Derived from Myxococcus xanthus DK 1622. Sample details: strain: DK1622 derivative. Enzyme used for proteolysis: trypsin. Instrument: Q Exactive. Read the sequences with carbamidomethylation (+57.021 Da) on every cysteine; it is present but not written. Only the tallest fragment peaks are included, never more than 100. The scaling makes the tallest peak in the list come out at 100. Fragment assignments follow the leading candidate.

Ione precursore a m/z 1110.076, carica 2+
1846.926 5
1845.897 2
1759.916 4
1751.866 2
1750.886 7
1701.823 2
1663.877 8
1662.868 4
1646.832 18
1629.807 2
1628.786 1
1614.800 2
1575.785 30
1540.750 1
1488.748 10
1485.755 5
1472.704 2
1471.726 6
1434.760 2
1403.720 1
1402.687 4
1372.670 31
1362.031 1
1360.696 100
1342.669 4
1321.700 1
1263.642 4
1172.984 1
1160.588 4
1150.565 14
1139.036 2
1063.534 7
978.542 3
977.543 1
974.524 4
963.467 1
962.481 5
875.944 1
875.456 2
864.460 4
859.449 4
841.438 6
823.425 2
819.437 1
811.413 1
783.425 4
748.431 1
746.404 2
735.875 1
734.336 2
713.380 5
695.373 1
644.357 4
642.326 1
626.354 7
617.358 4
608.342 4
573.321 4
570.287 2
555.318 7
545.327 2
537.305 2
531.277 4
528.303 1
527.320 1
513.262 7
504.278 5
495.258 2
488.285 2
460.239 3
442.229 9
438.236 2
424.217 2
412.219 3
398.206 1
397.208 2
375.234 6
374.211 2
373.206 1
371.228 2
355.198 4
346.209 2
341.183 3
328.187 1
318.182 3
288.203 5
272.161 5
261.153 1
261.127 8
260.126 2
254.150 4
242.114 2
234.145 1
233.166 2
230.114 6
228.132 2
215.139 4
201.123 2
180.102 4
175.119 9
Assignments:
ion	m/z
y1 +R	175.119
y2 +L	288.203
y3 +S	375.234
y4 +E	504.278
y5 +L	617.358
y6 +E	746.404
y7 +E	875.456
y8 +S	962.481
y9 +T	1063.534
y10 +S	1150.565
y11 +L	1263.642
y12 +P	1360.696
y13 +Q	1488.748
y14 +S	1575.785
y15 +A	1646.832
y16 +L	1759.916
y17 +S	1846.926
b2 +LT	215.139
b3 +G	272.161
b4 +T	373.206
b5 +S	460.239
b6 +L	573.321
b7 +A	644.357
b9 +SQ	859.449
y12-H2O	1342.669
y13-NH3	1471.726
y13-H2O(2+)	735.875
y15-H2O	1628.786
y15-NH3	1629.807
b3-H2O	254.150
b4-H2O	355.198
b5-H2O	442.229
b6-H2O	555.318
b7-H2O	626.354
b8-H2O	713.380
b9-H2O	841.438
a6	545.327
int. SL	201.123
int. TGT-H2O	242.114
int. TGT	260.126
Peptide call: LTGTSLASQPLSTSEELESLR, probability 0.99
Modified residues: none
Calculated mass: 2218.1329 Da
Matched intensity: 63%
Cleavages seen: 19 of 20
Protein: PEGA domain-containing protein (MXAN_4589, Q1D3L6)
Precursor neutral mass: 2218.137 Da
Residues the ladder does not order: L1-T2